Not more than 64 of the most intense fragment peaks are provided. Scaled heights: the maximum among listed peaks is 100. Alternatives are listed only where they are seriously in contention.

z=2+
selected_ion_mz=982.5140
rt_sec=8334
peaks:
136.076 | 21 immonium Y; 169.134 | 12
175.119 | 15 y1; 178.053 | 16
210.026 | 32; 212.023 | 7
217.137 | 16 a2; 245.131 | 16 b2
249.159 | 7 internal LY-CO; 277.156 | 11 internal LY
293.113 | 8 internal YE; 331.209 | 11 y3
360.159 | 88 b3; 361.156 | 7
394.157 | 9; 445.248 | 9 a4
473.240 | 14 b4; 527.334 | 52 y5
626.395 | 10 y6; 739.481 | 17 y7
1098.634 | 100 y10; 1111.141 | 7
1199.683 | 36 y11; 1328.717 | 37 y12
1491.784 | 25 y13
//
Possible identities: {"LMDLYETPFDIVPVGVR": "very strong"}
Formula: C91H142N20O26S
Theoretical neutral mass: 1963.0125 Da
Error: +0.5 ppm
Matched intensity: 85%
Bonds covered: 11 of 16
Protein's organism: Leishmania tarentolae

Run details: The study's record names Leishmania tarentolae and Trypanosoma cruzi cruzi. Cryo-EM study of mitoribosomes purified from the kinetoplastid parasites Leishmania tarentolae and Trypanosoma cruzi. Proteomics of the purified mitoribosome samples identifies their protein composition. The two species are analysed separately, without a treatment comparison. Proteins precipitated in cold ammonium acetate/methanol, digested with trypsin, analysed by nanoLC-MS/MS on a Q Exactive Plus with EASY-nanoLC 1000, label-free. For digestion, trypsin was used.